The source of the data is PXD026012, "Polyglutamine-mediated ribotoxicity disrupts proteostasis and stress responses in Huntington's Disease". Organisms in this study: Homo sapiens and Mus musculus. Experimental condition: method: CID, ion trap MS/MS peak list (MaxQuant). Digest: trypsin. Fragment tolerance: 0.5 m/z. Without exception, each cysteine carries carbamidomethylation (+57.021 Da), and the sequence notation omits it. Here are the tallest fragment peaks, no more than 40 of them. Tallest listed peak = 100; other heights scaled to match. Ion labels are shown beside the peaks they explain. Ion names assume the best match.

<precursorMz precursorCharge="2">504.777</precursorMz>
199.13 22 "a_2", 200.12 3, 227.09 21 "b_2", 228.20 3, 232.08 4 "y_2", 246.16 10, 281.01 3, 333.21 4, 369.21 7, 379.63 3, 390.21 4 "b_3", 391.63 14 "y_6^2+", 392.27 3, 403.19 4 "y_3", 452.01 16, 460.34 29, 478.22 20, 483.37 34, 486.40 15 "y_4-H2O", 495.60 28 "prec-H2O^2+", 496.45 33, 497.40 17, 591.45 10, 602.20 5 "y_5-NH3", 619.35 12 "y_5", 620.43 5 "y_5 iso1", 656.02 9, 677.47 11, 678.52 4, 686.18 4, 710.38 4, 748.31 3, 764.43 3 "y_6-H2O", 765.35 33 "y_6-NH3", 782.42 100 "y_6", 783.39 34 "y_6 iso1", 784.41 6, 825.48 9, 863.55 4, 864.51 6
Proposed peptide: LIYDTK(carb)GR (high, 90%)
Chemical formula: C44H73N13O14
Monoisotopic mass: 1007.5400 Da
Cleavages seen: 4 of 7
Taxon: Homo sapiens
Measured neutral mass: 1007.539 Da